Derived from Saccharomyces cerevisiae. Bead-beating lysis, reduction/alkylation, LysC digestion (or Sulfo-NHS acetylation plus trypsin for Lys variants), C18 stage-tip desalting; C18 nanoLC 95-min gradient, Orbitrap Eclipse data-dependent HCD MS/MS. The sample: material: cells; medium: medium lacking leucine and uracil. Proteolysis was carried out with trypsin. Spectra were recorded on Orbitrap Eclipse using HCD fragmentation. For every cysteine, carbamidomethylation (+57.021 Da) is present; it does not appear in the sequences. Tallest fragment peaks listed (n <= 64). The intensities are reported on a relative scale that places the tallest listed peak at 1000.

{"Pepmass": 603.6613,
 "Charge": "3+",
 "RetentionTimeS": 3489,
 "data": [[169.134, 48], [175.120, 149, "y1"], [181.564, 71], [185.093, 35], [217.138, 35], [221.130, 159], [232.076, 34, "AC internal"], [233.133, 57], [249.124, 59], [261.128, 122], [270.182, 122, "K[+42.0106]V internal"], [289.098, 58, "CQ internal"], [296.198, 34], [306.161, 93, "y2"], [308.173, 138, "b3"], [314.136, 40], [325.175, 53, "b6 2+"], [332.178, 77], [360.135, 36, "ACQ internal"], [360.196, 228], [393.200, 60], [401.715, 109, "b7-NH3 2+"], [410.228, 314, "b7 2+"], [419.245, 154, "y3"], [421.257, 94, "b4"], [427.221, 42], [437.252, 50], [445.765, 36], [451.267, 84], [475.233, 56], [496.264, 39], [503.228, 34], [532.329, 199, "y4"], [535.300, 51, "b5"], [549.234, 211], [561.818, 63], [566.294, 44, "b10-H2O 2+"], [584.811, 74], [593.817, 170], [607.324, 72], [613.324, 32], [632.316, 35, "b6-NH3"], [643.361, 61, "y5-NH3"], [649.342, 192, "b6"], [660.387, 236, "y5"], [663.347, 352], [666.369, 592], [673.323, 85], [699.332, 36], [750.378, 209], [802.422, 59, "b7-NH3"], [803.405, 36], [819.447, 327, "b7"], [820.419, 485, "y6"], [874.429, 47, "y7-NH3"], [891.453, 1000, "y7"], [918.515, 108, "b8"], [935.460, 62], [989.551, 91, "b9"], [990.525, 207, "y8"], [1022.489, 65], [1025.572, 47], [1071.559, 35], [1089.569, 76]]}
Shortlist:
1. GIHINNK[+42.0106]VACQLIMR 99%
Modified residues: acetylation on K7
Calculated mass: 1807.9549 Da
Precursor mass error: +3.9 ppm
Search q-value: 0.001
Order not shown by the fragments: G1-H3